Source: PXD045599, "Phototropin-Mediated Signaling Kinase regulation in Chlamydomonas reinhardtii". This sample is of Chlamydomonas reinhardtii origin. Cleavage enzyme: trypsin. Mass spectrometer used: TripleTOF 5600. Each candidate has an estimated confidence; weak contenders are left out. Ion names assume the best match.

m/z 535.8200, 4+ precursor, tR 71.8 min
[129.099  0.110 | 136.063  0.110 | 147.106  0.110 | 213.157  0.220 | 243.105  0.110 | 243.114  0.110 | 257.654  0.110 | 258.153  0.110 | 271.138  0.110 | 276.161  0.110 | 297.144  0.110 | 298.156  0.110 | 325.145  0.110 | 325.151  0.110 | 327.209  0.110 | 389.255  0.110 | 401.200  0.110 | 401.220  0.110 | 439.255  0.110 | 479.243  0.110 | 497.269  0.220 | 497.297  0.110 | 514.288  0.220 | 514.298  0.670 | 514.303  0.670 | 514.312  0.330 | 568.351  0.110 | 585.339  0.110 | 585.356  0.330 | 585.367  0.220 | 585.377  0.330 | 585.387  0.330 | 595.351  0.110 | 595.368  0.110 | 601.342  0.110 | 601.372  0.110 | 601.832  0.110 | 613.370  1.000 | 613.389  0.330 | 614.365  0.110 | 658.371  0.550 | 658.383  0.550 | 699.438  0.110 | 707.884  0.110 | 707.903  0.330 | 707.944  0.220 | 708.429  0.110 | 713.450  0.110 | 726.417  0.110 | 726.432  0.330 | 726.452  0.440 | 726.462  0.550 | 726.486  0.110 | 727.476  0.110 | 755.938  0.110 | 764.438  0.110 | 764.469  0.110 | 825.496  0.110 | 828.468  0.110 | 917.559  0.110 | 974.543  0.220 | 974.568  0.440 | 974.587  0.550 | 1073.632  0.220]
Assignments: 213.157 -> LV internal | 257.654 -> b5++ | 271.138 -> VNG internal | 276.161 -> y2 | 401.220 -> b4 | 439.255 -> y13+++ | 497.269 -> b5-NH3 | 514.298 -> b5 | 585.356 -> y5 | 595.351 -> b6-H2O | 601.342 -> y12++ | 613.370 -> b6 | 614.365 -> y18+++ | 658.371 -> y13++ | 707.903 -> y14++ | 708.429 -> b7-H2O | 713.450 -> y6 | 726.452 -> b7 | 755.938 -> y15-NH3++ | 764.438 -> y15++ | 917.559 -> y8 | 974.568 -> y9 | 1073.632 -> y10
Peptide call: KGNTLVLVNGAVGGFKPVIEK
Probability correct: 99%
Close rivals: none
Precursor error: +4.3 ppm
Explained intensity: 42%
Cleavages seen: 13 of 20
From protein: Uncharacterized protein (CHLRE_10g463350v5, A8I1E4)
Position in protein: 108-128
Precursor neutral mass: 2139.251 Da